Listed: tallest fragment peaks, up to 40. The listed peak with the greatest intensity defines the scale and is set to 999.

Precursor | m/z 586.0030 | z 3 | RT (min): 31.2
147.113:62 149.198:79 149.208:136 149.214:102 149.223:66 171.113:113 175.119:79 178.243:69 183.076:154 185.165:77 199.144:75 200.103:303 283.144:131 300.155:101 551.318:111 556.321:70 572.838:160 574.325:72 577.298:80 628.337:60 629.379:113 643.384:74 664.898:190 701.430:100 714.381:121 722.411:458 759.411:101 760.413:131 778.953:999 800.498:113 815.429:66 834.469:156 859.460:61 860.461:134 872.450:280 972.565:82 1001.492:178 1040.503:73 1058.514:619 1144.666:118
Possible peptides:
1) AQLDAISEKVDVIAKR: 99%
Theoretical neutral mass: 1754.9890 Da
Mass error: -1.1 ppm
Intensity explained: 49%
Bonds covered: 8 of 15
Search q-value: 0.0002
From protein: Nondiscriminating glutamyl-tRNA synthetase EARS2, mitochondrial (EARS2, Q5JPH6)
Organism: Homo sapiens
Neutral mass: 1754.987 Da
Annotated peaks:
m/z 175.12: y1 +R
m/z 701.43: y6
m/z 800.50: y7 +V
m/z 1144.67: y10 +SEK
m/z 572.84: y10^2
m/z 629.38: y11^2 +I
m/z 664.90: y12^2 +A
m/z 722.41: y13^2 +D
m/z 778.95: y14^2 +L
m/z 200.10: b2 +AQ
m/z 834.47: y15-NH3^2
m/z 183.08: b2-NH3
m/z 300.16: LDA internal

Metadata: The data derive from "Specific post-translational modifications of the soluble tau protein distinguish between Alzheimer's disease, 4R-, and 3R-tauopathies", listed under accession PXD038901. Biological source: Homo sapiens. Sarkosyl fractionation of cortex; soluble tau immunoprecipitated (HJ8.7), insoluble pellet urea-solubilised; trypsin digestion; nanoLC C18, Orbitrap Fusion Lumos, DDA HCD for PTMs and SureQuant PRM with AQUA peptides for isoforms. Sample conditions: material: post mortem brain cortex. Proteins were digested with trypsin. Acquired on Orbitrap Fusion Lumos with HCD.